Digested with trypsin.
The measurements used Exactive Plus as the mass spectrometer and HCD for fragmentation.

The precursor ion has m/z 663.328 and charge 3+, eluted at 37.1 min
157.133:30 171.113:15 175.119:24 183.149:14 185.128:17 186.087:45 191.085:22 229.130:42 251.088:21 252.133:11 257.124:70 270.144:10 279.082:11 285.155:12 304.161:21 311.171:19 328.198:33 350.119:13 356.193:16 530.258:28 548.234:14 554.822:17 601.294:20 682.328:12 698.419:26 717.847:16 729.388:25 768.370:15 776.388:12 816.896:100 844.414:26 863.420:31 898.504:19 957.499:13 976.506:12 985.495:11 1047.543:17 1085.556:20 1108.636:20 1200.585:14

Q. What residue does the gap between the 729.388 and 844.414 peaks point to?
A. Subtraction gives 115.026, which matches the residue mass of aspartate (D) (115.027).

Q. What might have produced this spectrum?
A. AGGAVPTAYDQIDKAPEER
Estimated confidence: secure, 99%

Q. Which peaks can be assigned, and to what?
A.
171.11 int(AV)
175.12 y1
186.09 b3
229.13 a4
252.13 int(PTA-18)
257.12 b4
270.14 int(PTA)
285.16 int(GGAV)
304.16 y2
328.20 a5
356.19 b5
530.26 y4
548.23 int(PTAYD)
601.29 y5
682.33 y11(2+)
717.85 y12(2+)
729.39 y6
768.37 y13(2+)
816.90 y14(2+)
844.41 y7
957.50 y8
1085.56 y9
1200.59 y10

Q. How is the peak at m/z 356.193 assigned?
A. mz=356.193; ion=b5; description=the first 5 residues (AGGAV), charge 1+

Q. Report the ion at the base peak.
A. Ion y14(2+) is the peak at m/z 816.896: the last 14 residues (PTAYDQIDKAPEER), charge 2+.